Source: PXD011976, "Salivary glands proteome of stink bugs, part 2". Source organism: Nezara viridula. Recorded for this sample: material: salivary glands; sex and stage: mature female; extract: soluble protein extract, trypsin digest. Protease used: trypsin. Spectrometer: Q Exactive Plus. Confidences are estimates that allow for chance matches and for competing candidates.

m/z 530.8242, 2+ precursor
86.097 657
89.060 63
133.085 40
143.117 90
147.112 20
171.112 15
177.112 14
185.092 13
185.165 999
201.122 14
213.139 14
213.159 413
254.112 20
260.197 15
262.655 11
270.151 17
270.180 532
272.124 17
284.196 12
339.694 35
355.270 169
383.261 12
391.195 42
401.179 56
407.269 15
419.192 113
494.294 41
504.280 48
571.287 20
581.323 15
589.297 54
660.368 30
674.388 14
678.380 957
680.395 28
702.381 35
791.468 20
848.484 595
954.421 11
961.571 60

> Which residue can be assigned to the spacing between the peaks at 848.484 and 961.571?
The gap is 113.087, which matches leucine or isoleucine (L/I), residue mass 113.084.

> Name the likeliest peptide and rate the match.
1) VIGIPSSFIK (prob. 0.99)

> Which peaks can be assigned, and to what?
86.097 -> L/I immonium, 143.117 -> internal IG-CO, 147.112 -> y1, 171.112 -> internal IG, 185.092 -> internal PS, 185.165 -> a2, 213.159 -> b2, 254.112 -> internal PSS-H2O, 260.197 -> y2, 270.180 -> b3, 272.124 -> internal PSS, 284.196 -> internal IGI, 339.694 -> y6(2+), 355.270 -> a4, 383.261 -> b4, 407.269 -> y3, 419.192 -> internal PSSF, 494.294 -> y4, 581.323 -> y5, 660.368 -> y6-H2O, 678.380 -> y6, 791.468 -> y7, 848.484 -> y8, 961.571 -> y9